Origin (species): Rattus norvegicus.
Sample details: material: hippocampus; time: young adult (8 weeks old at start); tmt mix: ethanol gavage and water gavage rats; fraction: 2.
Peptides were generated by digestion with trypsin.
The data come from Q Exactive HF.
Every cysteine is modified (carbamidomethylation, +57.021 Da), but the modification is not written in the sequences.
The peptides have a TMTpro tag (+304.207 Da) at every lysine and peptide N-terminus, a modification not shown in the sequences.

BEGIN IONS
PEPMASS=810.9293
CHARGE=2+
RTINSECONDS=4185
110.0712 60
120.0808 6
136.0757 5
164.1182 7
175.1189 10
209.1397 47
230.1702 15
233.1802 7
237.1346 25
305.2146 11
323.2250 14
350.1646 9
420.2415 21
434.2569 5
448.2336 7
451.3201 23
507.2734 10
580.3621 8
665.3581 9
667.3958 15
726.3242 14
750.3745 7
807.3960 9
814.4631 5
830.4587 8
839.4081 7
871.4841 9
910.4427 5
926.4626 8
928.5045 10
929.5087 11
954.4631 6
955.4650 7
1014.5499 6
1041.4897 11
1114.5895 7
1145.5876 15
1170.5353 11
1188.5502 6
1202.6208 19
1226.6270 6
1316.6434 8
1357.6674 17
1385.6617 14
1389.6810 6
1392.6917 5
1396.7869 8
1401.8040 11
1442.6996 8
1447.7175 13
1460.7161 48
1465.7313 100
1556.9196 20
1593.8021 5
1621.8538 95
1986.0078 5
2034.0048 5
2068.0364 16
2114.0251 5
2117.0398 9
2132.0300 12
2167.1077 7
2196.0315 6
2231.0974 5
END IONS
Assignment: N[Deamidated]SWGGFSEK (prob. 99%)
Formula: C61[13C]14H111N13[15N]4O22
Calculated monoisotopic mass: 1619.8441 Da
Error: -0.0 ppm
Share of listed intensity explained: 20%
Neutral mass: 1619.844 Da
Ion assignments: 451.3201: y1, 580.3621: y2, 667.3958: y3, 814.4631: y4, 871.4841: y5, 928.5045: y6, 1114.5895: y7, 420.2415: b1, 507.2734: b2, 750.3745: b4, 807.3960: b5, 954.4631: b6, 1041.4897: b7, 1170.5353: b8, 665.3581: a3, 120.0808: immonium F, 305.2146: tag ion, 929.5087: y6 13C